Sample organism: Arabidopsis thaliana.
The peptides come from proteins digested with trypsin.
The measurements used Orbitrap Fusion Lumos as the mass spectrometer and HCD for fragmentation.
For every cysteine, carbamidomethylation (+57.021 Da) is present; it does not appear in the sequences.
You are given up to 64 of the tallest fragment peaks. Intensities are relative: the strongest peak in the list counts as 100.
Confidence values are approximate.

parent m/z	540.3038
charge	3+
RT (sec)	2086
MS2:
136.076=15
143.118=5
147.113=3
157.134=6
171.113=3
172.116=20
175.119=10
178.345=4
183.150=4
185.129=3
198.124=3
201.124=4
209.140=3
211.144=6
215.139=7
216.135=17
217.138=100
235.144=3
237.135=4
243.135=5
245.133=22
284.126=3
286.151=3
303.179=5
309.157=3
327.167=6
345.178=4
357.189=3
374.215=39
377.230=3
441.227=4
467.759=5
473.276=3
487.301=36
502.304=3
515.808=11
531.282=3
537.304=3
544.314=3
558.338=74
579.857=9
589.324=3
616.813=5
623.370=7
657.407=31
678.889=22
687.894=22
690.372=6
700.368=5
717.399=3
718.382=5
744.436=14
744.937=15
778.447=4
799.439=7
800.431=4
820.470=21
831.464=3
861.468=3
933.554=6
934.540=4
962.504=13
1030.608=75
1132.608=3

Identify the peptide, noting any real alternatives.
{"MIESKPLYVAIAQR": 0.99}

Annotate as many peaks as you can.
175.12 y1
303.18 y2
374.22 y3
487.30 y4
558.34 y5
657.41 y6
820.47 y7
933.55 y8
1030.61 y9
515.81 y9^2+
579.86 y10^2+
623.37 y11^2+
687.89 y12^2+
744.44 y13^2+
245.13 b2
799.44 b7
962.50 b8
1132.61 b10
286.15 y2-NH3
357.19 y3-NH3
678.89 y12-H2O^2+
217.14 a2
143.12 int(VA-CO)
157.13 int(AI-CO)
171.11 int(VA)
183.15 int(PL-CO)
185.13 int(AI)
198.12 int(SK-H2O)
211.14 int(PL)
215.14 int(IE-CO)
216.14 int(SK)
243.14 int(IE)
327.17 int(ESK-H2O)
345.18 int(ESK)
473.28 int(PLYV)
502.30 int(KPLY)
544.31 int(PLYVA)
136.08 immonium Y
744.94 y13^2+ iso1

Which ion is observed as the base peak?
m/z 217.138 corresponds to a2, i.e. the first 2 residues (MI), charge 1+, minus CO.

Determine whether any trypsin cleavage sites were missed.
There are none.

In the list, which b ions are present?
b2, b7, b8 and b10.